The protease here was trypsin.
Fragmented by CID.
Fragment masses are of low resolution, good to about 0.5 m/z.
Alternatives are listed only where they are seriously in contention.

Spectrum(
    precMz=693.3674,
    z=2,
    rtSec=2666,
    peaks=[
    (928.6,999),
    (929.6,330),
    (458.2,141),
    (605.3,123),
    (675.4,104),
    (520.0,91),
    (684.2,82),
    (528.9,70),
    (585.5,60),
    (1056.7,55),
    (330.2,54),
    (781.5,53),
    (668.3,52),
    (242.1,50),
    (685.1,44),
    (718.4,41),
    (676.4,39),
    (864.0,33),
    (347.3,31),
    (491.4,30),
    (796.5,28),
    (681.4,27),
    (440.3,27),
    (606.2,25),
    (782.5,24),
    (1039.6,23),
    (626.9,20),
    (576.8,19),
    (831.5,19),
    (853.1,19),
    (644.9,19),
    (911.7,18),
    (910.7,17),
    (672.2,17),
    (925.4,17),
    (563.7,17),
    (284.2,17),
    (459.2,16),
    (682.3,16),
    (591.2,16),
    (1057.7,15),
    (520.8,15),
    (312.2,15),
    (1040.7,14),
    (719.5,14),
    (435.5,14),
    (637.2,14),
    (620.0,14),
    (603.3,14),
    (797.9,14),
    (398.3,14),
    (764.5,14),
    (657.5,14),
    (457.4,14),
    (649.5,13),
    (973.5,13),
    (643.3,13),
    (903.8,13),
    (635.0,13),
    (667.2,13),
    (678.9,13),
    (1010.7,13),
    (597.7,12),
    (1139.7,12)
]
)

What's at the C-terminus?
Residue: lysine (K).

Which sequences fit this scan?
TDIQPLINDGATK, probability 0.99

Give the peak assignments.
y5 (491.4), y6 (605.3), y7 (718.4), y9 (928.6), y10 (1056.7), y10^2+ (528.9), y11^2+ (585.5), b3 (330.2), b4 (458.2), b6 (668.3), b7 (781.5), y10-H2O^2+ (520.0), b4-H2O (440.3), p-H2O^2+ (684.2), b4 M+1 (459.2), y6 M+1 (606.2), y7 M+1 (719.5), b7 M+1 (782.5), y9 M+1 (929.6), y10 M+1 (1057.7)

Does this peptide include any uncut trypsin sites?
There are none.

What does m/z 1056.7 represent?
You are looking at y10 at m/z 1056.7, which corresponds to the last 10 residues (QPLINDGATK), charge 1+.

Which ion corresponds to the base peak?
mz=928.6; ion=y9; description=the last 9 residues (PLINDGATK), charge 1+

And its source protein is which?
CoA-substrate-specific enzyme activase, putative (SAMN02745229_01675, A0A1M5YTH3, Butyrivibrio fibrisolvens), residues 172 to 184.